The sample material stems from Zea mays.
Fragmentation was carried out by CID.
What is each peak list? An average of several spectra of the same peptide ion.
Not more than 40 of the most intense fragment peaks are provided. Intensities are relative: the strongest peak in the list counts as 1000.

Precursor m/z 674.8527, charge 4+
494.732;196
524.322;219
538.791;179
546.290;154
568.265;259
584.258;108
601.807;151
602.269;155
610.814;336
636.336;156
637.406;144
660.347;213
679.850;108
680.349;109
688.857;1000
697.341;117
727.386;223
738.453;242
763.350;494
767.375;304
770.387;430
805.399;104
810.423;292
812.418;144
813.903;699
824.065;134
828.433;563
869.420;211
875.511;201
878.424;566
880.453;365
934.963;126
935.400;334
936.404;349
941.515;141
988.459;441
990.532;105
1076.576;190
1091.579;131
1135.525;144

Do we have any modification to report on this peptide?
Modifications to report: none.

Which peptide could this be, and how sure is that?
ILKDEQTLESYGVETDHTIHLVR, probability 99%

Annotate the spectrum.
[(524.32, "y4+"), (546.29, "y9++"), (601.81, "y10-H2O++"), (610.81, "y10++"), (637.41, "y5+"), (660.35, "y11++"), (679.85, "y12-H2O++"), (680.35, "y12-H2O++ isotope"), (688.86, "y12++"), (727.39, "b6+"), (738.45, "y6+"), (770.39, "y13++"), (810.42, "b7-H2O+"), (813.90, "y14++"), (824.07, "y21+++"), (828.43, "b7+"), (869.42, "y15-H2O++"), (875.51, "y7+"), (878.42, "y15++"), (934.96, "y16++"), (941.52, "b8+"), (990.53, "y8+"), (1091.58, "y9+")]

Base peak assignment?
m/z 688.857 is due to y12++, that is, the last 12 residues (GVETDHTIHLVR), charge 2+.

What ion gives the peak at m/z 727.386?
m/z 727.386 is identified as b6+, representing the first 6 residues (ILKDEQ), charge 1+.